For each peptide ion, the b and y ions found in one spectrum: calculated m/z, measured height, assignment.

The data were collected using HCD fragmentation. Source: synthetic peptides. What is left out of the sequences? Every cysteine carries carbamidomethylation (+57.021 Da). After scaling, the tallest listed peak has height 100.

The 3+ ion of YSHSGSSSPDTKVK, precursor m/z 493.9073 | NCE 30
147.113 → 12 <y1>
246.181 → 4 <y2>
251.103 → 3 <b2>
310.127 → 3 <b6++>
344.205 → 100 <y6++>
374.276 → 3 <y3>
387.721 → 12 <y7++>
388.162 → 17 <b3>
475.194 → 6 <b4>
475.324 → 24 <y4>
532.215 → 5 <b5>
546.780 → 4 <y11++>
590.351 → 33 <y5>
615.310 → 7 <y12++>
619.247 → 10 <b6>
658.826 → 8 <y13++>
687.404 → 91 <y6>
706.279 → 17 <b7>
774.436 → 6 <y7>
793.311 → 16 <b8>
861.468 → 3 <y8>

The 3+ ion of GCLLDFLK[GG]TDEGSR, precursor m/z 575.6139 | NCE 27
175.119 → 3 <y1>
218.059 → 83 <b2>
262.151 → 2 <y2>
319.172 → 19 <y3>
331.143 → 38 <b3>
332.648 → 3 <y6++>
444.228 → 7 <b4>
448.215 → 29 <y4>
453.717 → 43 <y7++>
510.259 → 28 <y8++>
531.276 → 3 <b8++>
559.254 → 5 <b5>
563.242 → 37 <y5>
583.794 → 38 <y9++>
641.307 → 56 <y10++>
664.290 → 100 <y6>
697.849 → 88 <y11++>
706.323 → 8 <b6>
754.391 → 89 <y12++>
819.407 → 9 <b7>
834.406 → 1 <y13++>
906.428 → 50 <y7>
1019.512 → 15 <y8>
1061.545 → 3 <b8>
1166.580 → 7 <y9>
1281.607 → 8 <y10>

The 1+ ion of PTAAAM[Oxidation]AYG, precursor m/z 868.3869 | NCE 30
199.108 → 17 <b2>
239.103 → 8 <y2>
270.145 → 53 <b3>
341.182 → 100 <b4>
412.219 → 69 <b5>
457.175 → 12 <y4>
559.254 → 58 <b6>
630.292 → 54 <b7>
793.355 → 14 <b8>

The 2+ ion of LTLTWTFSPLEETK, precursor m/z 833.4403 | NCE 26
147.113 → 2 <y1>
215.139 → 27 <b2>
248.160 → 8 <y2>
328.223 → 4 <b3>
377.203 → 7 <y3>
429.271 → 19 <b4>
506.246 → 6 <y4>
615.350 → 5 <b5>
619.309 → 7 <y10++>
669.832 → 2 <y11++>
716.383 → 37 <y6>
726.374 → 4 <y12++>
803.415 → 45 <y7>
950.498 → 59 <b8>
1051.531 → 100 <y9>
1237.610 → 70 <y10>
1338.658 → 42 <y11>
1451.742 → 12 <y12>
1552.789 → 2 <y13>

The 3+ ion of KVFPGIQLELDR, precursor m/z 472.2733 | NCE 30
175.119 → 28 <y1>
228.171 → 1 <b2>
265.160 → 2 <b5++>
290.146 → 14 <y2>
321.702 → 3 <b6++>
323.182 → 3 <y5++>
375.239 → 13 <b3>
385.732 → 2 <b7++>
403.230 → 42 <y3>
472.292 → 24 <b4>
520.790 → 10 <y9++>
529.313 → 84 <b5>
532.273 → 77 <y4>
642.397 → 47 <b6>
645.357 → 100 <y5>
770.456 → 21 <b7>
773.415 → 30 <y6>
883.540 → 2 <b8>
943.521 → 2 <y8>

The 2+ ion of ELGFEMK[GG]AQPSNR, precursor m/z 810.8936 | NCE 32
175.119 → 6 <y1>
243.134 → 6 <b2>
289.162 → 3 <y2>
300.155 → 9 <b3>
376.194 → 5 <y3>
447.224 → 4 <b4>
457.744 → 2 <y7++>
473.247 → 100 <y4>
523.264 → 5 <y8++>
576.266 → 3 <b5>
587.785 → 1 <y9++>
601.305 → 27 <y5>
661.320 → 2 <y10++>
672.342 → 60 <y6>
689.830 → 3 <y11++>
746.372 → 1 <y12++>
914.480 → 37 <y7>
949.445 → 2 <b7>
1020.482 → 2 <b8>
1045.521 → 36 <y8>
1148.541 → 2 <b9>
1174.563 → 30 <y9>
1321.632 → 4 <y10>
1378.653 → 17 <y11>